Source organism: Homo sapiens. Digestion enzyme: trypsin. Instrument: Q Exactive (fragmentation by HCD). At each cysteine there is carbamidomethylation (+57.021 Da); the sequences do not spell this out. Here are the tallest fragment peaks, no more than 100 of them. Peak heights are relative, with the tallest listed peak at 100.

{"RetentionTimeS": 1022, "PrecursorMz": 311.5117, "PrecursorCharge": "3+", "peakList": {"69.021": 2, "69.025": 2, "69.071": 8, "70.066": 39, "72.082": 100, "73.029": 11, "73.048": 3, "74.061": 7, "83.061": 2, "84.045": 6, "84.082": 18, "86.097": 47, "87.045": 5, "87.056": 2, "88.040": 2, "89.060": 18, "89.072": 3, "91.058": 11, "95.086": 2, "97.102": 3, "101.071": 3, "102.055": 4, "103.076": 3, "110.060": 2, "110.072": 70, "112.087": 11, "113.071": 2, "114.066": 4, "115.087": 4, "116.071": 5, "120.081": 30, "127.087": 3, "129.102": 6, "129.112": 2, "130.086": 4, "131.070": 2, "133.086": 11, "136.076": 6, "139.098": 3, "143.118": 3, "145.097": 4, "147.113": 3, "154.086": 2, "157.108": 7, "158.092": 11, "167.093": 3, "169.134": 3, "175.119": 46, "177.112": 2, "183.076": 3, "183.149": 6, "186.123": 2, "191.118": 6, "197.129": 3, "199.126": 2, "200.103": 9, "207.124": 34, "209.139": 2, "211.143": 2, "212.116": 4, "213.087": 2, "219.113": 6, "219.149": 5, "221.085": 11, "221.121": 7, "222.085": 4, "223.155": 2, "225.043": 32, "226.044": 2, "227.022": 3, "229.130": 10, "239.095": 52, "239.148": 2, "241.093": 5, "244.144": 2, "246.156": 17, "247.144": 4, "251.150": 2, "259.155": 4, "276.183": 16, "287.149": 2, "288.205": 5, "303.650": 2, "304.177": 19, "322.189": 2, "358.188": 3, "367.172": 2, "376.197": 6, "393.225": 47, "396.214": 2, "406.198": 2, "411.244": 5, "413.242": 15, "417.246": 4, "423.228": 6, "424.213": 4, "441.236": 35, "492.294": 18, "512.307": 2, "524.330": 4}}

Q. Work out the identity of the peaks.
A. 175.119 y(1); 246.156 y(2); 393.225 y(3); 492.294 y(4); 304.177 b(2); 441.236 b(3); 221.121 b(3)^2; 157.108 y(1)-H2O; 158.092 y(1)-NH3; 229.130 y(2)-NH3; 376.197 y(3)-NH3; 287.149 b(2)-NH3; 423.228 b(3)-H2O; 424.213 b(3)-NH3; 212.116 b(3)-H2O^2; 129.112 a(1); 276.183 a(2); 413.242 a(3); 191.118 int. FA-CO; 219.113 int. FA; 219.149 int. VF-CO; 247.144 int. VF; 72.082 imm. V; 110.072 imm. H; 112.087 imm. R-NH3; 120.081 imm. F

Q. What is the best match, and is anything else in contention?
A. RFHVFAR [very high, 98%]

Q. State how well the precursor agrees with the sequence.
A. The calculated value is m/z 311.5120, and the resulting error is -0.8 ppm.